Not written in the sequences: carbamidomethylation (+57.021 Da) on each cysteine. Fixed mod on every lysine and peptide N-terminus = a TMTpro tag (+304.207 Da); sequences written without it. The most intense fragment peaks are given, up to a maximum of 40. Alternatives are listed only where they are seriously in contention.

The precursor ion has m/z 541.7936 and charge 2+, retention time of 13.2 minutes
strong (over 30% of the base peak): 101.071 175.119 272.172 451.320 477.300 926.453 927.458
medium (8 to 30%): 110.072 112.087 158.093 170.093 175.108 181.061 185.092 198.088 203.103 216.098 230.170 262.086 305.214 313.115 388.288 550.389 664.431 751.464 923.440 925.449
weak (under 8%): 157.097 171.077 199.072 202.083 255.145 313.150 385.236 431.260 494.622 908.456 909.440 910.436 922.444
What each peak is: y1 (175.12), intact tag (305.21), y1-NH3 (158.09), imm R-NH3 (112.09), b6 (908.46)
Best candidate: SVSSNER - tentative / SSSSSAPR - doubtful
Different peptides fit this precursor.
Observed mass: 1081.573 Da

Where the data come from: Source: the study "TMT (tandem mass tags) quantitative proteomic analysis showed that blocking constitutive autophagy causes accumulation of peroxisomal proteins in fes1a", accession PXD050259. The sample was prepared from Arabidopsis thaliana. Recorded for this sample: material: seedlings; medium: MS solid medium. The proteins had been digested by trypsin. Mass spectrometer: Q Exactive HF. Fragmentation method: HCD.